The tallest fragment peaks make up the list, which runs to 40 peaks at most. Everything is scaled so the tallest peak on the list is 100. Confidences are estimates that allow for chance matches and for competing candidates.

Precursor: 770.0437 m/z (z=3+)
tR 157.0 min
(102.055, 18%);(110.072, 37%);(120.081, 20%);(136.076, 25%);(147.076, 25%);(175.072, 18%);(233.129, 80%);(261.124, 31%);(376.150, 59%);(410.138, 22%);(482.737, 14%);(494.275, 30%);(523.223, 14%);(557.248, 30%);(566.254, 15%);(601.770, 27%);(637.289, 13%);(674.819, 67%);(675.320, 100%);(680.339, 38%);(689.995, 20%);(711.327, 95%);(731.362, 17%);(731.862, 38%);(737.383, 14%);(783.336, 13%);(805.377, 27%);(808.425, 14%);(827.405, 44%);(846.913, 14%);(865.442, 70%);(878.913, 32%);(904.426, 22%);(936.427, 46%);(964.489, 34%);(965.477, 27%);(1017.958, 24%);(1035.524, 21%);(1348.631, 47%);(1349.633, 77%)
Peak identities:
102.055	imm E
120.081	imm F
737.383	y6
808.425	y7
865.442	y8
Top hit: LTSLNC(+57.02)DPTEAAAVGAVEASFK(+57.02)
Conf.: long shot, 20%
Lower-ranked matches: LTSLNC(+57.02)DPTEAAAVGAVE(+57.02)ASFK, long shot, 20%
Measured neutral mass: 2307.109 Da

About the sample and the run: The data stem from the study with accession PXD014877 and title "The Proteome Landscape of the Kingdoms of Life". enzyme=trypsin. Fragmentation: HCD; instrument: Q Exactive.